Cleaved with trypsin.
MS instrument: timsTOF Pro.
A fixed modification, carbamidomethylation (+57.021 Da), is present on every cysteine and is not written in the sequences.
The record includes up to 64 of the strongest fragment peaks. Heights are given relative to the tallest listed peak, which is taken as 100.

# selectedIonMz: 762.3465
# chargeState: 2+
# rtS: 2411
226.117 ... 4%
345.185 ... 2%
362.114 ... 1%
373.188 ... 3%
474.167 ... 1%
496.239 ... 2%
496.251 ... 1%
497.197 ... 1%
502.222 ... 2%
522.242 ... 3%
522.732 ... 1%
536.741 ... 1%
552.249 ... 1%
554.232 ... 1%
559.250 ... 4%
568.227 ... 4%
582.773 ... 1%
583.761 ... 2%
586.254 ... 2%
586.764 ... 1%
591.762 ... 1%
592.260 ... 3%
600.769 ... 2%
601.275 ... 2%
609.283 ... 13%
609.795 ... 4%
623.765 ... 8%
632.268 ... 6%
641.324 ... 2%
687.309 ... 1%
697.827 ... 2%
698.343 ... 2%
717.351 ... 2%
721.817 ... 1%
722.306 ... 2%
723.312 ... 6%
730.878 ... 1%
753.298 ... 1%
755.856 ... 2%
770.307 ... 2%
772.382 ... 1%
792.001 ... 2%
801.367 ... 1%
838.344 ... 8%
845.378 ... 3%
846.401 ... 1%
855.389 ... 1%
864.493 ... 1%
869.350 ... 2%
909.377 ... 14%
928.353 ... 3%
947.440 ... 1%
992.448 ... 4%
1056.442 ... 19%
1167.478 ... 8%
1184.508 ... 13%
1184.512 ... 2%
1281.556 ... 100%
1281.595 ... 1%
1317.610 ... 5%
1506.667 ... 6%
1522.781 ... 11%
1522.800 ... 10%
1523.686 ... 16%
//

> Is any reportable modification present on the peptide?
Yes: oxidation on M9.

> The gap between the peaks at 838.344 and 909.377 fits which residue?
Gap 71.033: alanine (A), residue mass 71.037.

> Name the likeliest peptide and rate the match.
ELPQFADYM[+15.9949]HEK, confident

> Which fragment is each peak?
226.117 -> internal-PQ, 373.188 -> internal-PQF, 496.251 -> y4-CH4SO, 559.250 -> internal-PQFAD, 583.761 -> y9-H2O^2, 632.268 -> y10-H2O^2, 697.827 -> y11^2, 723.312 -> y5, 801.367 -> b7, 838.344 -> y6, 845.378 -> y7-CH4SO, 909.377 -> y7, 992.448 -> y8-CH4SO, 1056.442 -> y8, 1167.478 -> y9-NH3, 1184.508 -> y9, 1281.556 -> y10, 1523.686 -> parent

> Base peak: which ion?
Peak m/z 1281.556 -> y10: the last 10 residues (PQFADYMHEK), charge 1+.

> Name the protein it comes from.
alpha-glucosidase (LOC113068422, A0A6P6MKX0, Carassius auratus), residues 387 to 398 (shared; other genes: 11).

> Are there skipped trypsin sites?
Zero missed sites.

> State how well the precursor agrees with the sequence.
Calc. m/z 762.3454, error +1.5 ppm.